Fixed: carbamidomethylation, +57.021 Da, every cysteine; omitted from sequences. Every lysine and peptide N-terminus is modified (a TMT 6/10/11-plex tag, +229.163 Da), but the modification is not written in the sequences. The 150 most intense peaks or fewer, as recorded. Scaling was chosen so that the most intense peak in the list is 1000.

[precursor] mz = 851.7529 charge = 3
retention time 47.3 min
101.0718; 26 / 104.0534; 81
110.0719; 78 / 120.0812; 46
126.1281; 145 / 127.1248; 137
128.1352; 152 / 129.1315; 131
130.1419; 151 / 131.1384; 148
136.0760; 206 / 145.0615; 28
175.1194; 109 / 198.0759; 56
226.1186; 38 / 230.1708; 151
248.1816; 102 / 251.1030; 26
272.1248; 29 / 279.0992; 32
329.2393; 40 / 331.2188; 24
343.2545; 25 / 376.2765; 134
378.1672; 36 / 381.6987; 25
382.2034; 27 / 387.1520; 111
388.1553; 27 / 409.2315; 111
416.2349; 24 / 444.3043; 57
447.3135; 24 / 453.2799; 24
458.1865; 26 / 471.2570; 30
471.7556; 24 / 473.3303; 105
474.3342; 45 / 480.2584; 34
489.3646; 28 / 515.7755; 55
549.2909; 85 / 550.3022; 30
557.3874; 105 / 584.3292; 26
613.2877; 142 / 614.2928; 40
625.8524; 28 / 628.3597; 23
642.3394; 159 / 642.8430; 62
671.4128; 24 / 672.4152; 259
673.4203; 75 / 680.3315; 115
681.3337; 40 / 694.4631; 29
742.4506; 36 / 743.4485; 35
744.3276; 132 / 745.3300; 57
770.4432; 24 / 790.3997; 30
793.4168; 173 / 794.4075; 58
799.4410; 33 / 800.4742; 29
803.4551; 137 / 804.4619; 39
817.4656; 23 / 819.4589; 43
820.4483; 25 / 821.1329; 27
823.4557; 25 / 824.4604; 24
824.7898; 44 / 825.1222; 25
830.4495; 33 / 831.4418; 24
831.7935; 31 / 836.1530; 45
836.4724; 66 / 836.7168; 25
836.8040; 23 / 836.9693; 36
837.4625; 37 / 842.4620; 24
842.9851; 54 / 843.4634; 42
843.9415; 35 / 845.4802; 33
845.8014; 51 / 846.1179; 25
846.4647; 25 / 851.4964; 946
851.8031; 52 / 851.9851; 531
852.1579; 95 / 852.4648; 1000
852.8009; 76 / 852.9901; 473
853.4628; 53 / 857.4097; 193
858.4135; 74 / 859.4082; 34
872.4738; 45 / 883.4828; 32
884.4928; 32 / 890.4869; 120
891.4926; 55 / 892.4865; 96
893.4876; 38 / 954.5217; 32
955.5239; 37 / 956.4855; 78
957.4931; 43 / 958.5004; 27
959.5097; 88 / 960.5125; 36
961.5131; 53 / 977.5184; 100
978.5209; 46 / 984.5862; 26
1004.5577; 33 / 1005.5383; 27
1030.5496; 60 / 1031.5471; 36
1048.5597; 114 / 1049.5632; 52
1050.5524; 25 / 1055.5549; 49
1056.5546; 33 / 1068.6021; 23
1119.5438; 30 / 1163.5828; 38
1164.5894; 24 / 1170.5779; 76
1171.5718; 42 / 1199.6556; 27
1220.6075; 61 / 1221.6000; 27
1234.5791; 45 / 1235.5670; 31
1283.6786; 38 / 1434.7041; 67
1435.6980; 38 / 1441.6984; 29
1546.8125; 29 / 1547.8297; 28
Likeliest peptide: TIIDMSSAN(+0.98)GVDYVIMGM(+15.99)PHR
Assignment confidence: strong
Other possibilities: none
Chemical formula: C106[13C]4H178N27[15N]O35S3; Calculated mass: 2552.2276 Da; Precursor mass error: +3.6 ppm; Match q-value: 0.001; Precursor neutral mass: 2552.237 Da; Order not shown by the fragments: G17-M18, P19-H20
Matched peaks:
y1 175.1194
y3 409.2315
y5 613.2877
y6 744.3276
y7 857.4097
y8 956.4855
y9 1119.5438
y10 1234.5791
b1 331.2188
b2 444.3043
b3 557.3874
b4 672.4152
b5 803.4551
b6 890.4869
b7 977.5184
b8 1048.5597
b9 1163.5828
b10 1220.6075
b12 1434.7041
y5-CH4SO 549.2909
y6-CH4SO 680.3315
y7-CH4SO 793.4168
y8-CH4SO 892.4865
y9-CH4SO 1055.5549
y10-CH4SO 1170.5779
y13-CH4SO 1441.6984
b6-H2O 872.4738
b7-H2O 959.5097
b8-H2O 1030.5496
int. DY-CO 251.1030
int. N(+0.98)GV 272.1248
int. DY 279.0992
int. VDY 378.1672
int. N(+0.98)GVD 387.1520
immonium M 104.0534
immonium H 110.0719
immonium Y 136.0760
cleaved tag 230.1708
reporter ion 126.1281
reporter ion 127.1248
reporter ion 128.1352
reporter ion 129.1315
reporter ion 130.1419
reporter ion 131.1384
int. N(+0.98)GVD iso1 388.1553
y5 iso1 614.2928
b4 iso1 673.4203
y6-CH4SO iso1 681.3337
y6 iso1 745.3300
b5 iso1 804.4619
y7 iso1 858.4135
b6 iso1 891.4926
y8-CH4SO iso1 893.4876
y8 iso1 957.4931
y8 iso2 958.5004
b7-H2O iso1 960.5125
b7 iso1 978.5209
b8-H2O iso1 1031.5471
b8 iso1 1049.5632
y9-CH4SO iso1 1056.5546
b9 iso1 1164.5894
y10-CH4SO iso1 1171.5718
b12 iso1 1435.6980

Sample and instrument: Organism: Rattus norvegicus. Digestion protease: trypsin. Instrument and fragmentation method: Q Exactive HF, HCD.